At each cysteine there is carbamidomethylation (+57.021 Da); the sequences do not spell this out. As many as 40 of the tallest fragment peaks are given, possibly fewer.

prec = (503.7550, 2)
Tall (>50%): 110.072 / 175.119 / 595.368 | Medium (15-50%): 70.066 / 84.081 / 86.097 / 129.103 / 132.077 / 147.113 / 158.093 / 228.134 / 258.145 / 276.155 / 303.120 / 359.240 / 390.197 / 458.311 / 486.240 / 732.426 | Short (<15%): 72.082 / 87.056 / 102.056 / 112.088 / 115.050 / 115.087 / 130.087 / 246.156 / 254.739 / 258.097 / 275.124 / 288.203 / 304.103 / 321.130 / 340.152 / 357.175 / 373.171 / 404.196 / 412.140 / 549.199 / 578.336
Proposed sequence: NCHHVIAR
Confidence: secure, 99%
Lower-ranked matches: n/a
Error: +2.8 ppm | Backbone bonds with an ion: 6 of 7 | Organism: Homo sapiens | Residues whose order the peaks leave open: N1-C2
Assignments:
* 72.082 = V immonium
* 86.097 = L/I immonium
* 87.056 = a1
* 110.072 = H immonium
* 112.088 = R-NH3 immonium
* 158.093 = y1-NH3
* 175.119 = y1
* 246.156 = y2
* 275.124 = int. HH
* 359.240 = y3
* 412.140 = b3
* 458.311 = y4
* 549.199 = b4
* 578.336 = y5-NH3
* 595.368 = y5
* 732.426 = y6

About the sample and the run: Sample source (organism): Homo sapiens. The sample: material: cell line; strain: HEYA8. Protease for the digest: trypsin. How were the ions fragmented? By HCD.